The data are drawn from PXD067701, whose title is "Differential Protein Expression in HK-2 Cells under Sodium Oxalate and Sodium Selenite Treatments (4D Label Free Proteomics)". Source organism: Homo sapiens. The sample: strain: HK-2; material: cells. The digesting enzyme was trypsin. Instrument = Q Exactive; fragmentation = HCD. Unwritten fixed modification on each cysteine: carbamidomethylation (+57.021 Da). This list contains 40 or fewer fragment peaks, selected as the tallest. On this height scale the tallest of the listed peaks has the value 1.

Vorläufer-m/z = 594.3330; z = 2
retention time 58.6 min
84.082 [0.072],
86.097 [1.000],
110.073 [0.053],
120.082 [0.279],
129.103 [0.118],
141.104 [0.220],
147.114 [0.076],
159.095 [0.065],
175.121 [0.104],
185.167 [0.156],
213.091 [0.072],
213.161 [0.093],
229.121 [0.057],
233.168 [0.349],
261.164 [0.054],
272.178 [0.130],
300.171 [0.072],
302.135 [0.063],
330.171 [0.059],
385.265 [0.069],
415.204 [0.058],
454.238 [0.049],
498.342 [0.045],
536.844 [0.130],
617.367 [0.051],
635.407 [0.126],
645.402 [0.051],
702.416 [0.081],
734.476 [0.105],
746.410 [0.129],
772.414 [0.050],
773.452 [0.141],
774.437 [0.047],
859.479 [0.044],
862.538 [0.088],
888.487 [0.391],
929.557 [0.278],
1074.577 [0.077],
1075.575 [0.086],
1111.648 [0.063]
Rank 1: IWDASLVVER [firm, 99%]
PTMs: none
Formula: C54H86N14O16
Bonds covered: 5 of 9
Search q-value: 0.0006
Protein's organism: Homo sapiens
Precursor neutral mass: 1186.651 Da
Cleavage: one end was not made by the enzyme
Peaks accounted for:
ion	m/z
imm(L/I)	86.097
imm(W)	159.095
y1	175.121
a2	272.178
b2	300.171
b3	415.204
y6	702.416
y7	773.452
y8	888.487
y9	1074.577
y9 M+1	1075.575